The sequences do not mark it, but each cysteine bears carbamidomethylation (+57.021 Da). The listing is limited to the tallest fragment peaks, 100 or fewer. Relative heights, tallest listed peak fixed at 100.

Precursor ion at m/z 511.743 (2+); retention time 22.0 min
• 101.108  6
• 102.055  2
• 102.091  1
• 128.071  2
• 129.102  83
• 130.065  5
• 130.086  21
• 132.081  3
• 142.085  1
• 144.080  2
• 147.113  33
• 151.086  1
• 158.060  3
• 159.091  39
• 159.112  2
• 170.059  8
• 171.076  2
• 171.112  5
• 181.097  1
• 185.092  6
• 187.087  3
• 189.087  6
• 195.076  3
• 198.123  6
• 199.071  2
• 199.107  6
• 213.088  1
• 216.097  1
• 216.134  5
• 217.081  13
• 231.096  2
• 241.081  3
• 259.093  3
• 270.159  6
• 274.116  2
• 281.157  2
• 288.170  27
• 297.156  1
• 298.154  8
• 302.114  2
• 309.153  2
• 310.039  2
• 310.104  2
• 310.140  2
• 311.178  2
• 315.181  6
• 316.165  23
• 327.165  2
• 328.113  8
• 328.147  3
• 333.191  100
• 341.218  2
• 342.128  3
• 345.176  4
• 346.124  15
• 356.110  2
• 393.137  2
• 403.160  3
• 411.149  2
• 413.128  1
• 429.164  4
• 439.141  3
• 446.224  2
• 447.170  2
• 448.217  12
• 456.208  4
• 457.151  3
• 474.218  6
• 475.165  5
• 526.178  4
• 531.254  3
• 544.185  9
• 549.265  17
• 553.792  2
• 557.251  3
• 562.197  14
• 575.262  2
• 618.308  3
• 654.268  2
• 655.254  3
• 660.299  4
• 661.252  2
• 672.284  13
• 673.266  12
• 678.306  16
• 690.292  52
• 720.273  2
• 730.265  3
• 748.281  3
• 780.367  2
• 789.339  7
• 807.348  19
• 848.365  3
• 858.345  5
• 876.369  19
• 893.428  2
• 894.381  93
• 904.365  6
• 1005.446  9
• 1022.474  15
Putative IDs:
1. KSEETDWK (high, 99%)
Molecular formula: C44H67N11O17 | Share of listed intensity explained: 78% | Bond coverage: 7 of 7 | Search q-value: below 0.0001 | Taxon: Mus musculus | Observed mass: 1021.471 Da | Residues the ladder does not order: none
Identified fragments: y2 (333.191), y7 (894.381), y1-H2O (129.102), b6 (690.292), imm(W) (159.091), y1 (147.113), y2-NH3 (316.165), y1-NH3 (130.086), b7 (876.369), y6 (807.348), y4 (549.265), y5 (678.306), precursor (1022.474), int SEE (346.124), int SE (217.081), b6-H2O (672.284), y3 (448.217), b6-NH3 (673.266), int SEE-H2O (328.113), y6-H2O (789.339), a1 (101.108), b2-NH3 (199.107), b2-H2O (198.123), int SE-CO (189.087), b4 (474.218), y2-H2O (315.181), b2 (216.134), int EETD (475.165), b4-H2O (456.208), y5-H2O (660.299), b3 (345.176), b5-H2O (557.251), int EE (259.093), int TDW (403.160), int EE-H2O (241.081), y4-H2O (531.254), b3-NH3 (328.147), b5 (575.262), int SE-H2O (199.071), int SEET (447.170), int DW-CO (274.116), int ET (231.096), b3-H2O (327.165), imm(E) (102.055), a4 (446.224), int DW (302.114), int ET-H2O (213.088)

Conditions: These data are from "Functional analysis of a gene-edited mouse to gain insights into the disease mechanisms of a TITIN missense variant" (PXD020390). The sample comes from Mus musculus. The study characterises a CRISPR-edited mouse carrying the titin A178D missense variant, which is linked to non-compaction and dilated cardiomyopathy, to find the disease mechanism. Unsupervised proteomics compared hearts from wild-type and homozygous A178D littermates, with the myofilament and cytoplasmic protein fractions analysed separately. The proteins were cleaved with trypsin. The mass spectrometer used for acquisition was Q Exactive.